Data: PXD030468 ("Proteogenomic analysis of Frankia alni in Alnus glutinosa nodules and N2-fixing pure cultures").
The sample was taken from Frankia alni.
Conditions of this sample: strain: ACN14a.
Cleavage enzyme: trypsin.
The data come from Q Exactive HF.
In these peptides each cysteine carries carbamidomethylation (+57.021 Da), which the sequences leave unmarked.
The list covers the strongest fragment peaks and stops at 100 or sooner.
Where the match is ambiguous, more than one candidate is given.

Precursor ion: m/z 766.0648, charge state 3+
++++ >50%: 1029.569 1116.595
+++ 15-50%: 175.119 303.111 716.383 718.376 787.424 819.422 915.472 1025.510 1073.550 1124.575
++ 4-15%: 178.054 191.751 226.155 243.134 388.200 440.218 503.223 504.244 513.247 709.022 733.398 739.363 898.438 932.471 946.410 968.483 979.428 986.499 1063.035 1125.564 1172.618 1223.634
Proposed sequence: ERPEVQSAAGVVSAQAGTVFHR - 0.99
Modifications: none | Formula: C98H158N32O32 | Error: +0.3 ppm | Intensity explained: 52% | Cleavages seen: 11 of 21 | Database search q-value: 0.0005 | Observed mass: 2295.173 Da | Stretches of unproven order: E1-Q6, S7-A9, T18-H21
Fragment ions: 175.119 [y(1)] | 440.218 [b(8)-H2O^2] | 504.244 [b(10)-H2O^2] | 513.247 [b(10)^2] | 716.383 [y(6)] | 739.363 [b(6)] | 787.424 [y(7)] | 819.422 [b(17)^2] | 898.438 [y(8)-NH3] | 915.472 [y(8)] | 968.483 [b(9)] | 986.499 [y(9)] | 1025.510 [b(10)] | 1073.550 [y(10)] | 1124.575 [b(11)] | 1172.618 [y(11)] | 1223.634 [b(12)]